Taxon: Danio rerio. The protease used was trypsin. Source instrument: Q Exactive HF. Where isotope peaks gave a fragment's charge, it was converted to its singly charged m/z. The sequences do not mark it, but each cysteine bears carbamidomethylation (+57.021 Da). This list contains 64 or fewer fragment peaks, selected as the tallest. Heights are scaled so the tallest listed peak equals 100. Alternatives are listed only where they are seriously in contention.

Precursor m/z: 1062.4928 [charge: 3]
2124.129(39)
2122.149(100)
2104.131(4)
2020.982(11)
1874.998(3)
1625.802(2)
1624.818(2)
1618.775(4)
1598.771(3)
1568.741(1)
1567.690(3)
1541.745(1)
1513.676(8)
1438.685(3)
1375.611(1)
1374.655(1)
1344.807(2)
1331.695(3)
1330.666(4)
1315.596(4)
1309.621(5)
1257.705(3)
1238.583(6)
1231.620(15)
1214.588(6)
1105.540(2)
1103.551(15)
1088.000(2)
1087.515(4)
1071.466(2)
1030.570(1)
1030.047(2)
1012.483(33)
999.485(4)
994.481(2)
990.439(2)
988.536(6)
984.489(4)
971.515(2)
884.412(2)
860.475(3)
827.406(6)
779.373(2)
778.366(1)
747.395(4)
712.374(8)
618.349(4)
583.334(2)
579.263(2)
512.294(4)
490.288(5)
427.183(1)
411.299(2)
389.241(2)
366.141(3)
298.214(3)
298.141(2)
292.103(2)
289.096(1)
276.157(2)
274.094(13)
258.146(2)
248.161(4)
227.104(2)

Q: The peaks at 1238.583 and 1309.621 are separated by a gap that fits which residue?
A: With a residue mass of 71.037, alanine (A) matches the gap of 71.038.

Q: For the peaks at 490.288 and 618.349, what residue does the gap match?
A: Gap: 128.061 | Match: glutamine (Q) | Residue mass: 128.059

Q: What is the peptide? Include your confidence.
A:
- RAQGVAEN[+0.9840]GQPEAEECQVQDQLEQTLEK | 99%

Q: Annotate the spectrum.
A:
b10 1012.483
y9 1103.551
y10 1231.620
b7 712.374
b8 827.406
y8 988.536
y10-NH3 1214.588
b12 1238.583
y4 490.288
b13 1309.621
b5 512.294
y6 747.395
y18++ 1087.515
y13 1618.775
a10 984.489
y5 618.349
y7 860.475
b15 1567.690
y3 389.241
b6 583.334
y2 276.157
y2-H2O 258.146
b9 884.412
b10-H2O 994.481
y8-NH3 971.515
internal PEA 298.141
internal PEAE 427.183

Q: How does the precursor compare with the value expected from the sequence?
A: The theoretical value, m/z 1062.4932, yields a relative error of -0.4 ppm.

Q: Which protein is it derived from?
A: Ribosome-binding protein 1a (rrbp1a, B8A4D7), residues 1200 to 1227.

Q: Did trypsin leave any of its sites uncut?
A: 1; cleavage was missed after R1.